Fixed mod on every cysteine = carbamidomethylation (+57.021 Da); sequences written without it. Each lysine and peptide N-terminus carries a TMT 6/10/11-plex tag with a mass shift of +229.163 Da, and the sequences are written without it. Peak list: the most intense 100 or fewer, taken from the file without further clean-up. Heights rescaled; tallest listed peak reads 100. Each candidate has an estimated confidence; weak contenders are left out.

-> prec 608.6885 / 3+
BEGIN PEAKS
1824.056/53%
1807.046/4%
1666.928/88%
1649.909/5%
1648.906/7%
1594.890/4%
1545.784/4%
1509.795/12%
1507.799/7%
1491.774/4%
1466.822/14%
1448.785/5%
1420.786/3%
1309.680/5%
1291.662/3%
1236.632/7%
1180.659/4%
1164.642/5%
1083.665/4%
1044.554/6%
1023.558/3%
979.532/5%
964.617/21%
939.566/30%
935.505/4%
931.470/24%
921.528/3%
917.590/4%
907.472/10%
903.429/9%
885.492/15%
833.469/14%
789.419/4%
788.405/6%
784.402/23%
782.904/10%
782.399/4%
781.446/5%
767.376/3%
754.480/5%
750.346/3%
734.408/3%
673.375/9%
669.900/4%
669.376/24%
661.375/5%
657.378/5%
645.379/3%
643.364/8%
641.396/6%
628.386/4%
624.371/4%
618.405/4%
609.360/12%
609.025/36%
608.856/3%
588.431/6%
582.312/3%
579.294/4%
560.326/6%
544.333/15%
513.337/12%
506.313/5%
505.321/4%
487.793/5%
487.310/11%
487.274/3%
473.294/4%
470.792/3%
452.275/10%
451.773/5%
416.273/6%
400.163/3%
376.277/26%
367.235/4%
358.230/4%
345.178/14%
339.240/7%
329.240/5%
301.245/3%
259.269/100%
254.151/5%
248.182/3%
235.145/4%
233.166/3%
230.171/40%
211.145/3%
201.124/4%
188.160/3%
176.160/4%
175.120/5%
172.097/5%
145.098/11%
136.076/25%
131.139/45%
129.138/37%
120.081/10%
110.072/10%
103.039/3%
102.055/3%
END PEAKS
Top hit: QEGLIDVTVLEK with a sodium ion in place of a proton (+21.982 Da); the site is not settled, probability 40%
Measured neutral mass: 1823.044 Da
Peak annotations: [(102.055, "imm(E)"), (129.138, "reporter ion"), (131.139, "reporter ion"), (230.171, "whole tag"), (358.230, "b1"), (376.277, "y1"), (487.274, "b2"), (487.310, "y2-H2O"), (505.321, "y2"), (618.405, "y3"), (657.378, "b4"), (907.472, "b6"), (917.590, "y6"), (1420.786, "a11"), (1448.785, "b11"), (1466.822, "y11"), (1824.056, "p")]

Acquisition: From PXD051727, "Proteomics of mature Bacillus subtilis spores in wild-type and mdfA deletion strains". The biological source of the sample is Bacillus subtilis PY79. Sample details: strain: PY79; material: mature spores; extract: high pH reversed-phase peptide fraction; fraction: 3. The sample was digested using trypsin. The experiment used Orbitrap Fusion as its mass spectrometer.